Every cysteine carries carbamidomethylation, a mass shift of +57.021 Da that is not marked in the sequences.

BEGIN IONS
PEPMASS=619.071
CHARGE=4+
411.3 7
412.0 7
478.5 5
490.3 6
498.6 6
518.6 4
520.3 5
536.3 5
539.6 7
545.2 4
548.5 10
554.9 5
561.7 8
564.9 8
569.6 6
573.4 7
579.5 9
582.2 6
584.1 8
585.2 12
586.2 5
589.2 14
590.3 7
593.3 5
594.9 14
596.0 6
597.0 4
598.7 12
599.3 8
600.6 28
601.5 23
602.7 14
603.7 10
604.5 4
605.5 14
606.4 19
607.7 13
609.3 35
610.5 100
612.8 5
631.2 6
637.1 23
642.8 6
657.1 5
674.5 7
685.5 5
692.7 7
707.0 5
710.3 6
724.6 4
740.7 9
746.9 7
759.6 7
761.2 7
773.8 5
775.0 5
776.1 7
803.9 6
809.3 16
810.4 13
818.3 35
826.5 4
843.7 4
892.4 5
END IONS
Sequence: HVVLVGSM(+15.99)GGTNENHPLNLLGNGK
Posterior probability: 90%
Modified residues: oxidation on M8; Matched intensity: 12%; Backbone bonds with an ion: 5 of 23; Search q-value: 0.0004; Order not fixed by the main ion series: H1-V5, G9-N12, E13-K24
Labelled peaks: y16^2+ at 818.3 | y17^3+ at 594.9 | b5 at 548.5 | b6 at 605.5 | b12^2+ at 585.2

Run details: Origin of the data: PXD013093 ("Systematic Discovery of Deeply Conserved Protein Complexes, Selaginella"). The sample was taken from Selaginella moellendorffii. The sample: run type: fraction series; material: green tissue; extract: native protein extract, size exclusion chromatography; fraction: SEC fraction 33. Protease used: trypsin. The spectra were recorded on Orbitrap Fusion Lumos. MS2 resolution: low (0.5 m/z tolerance).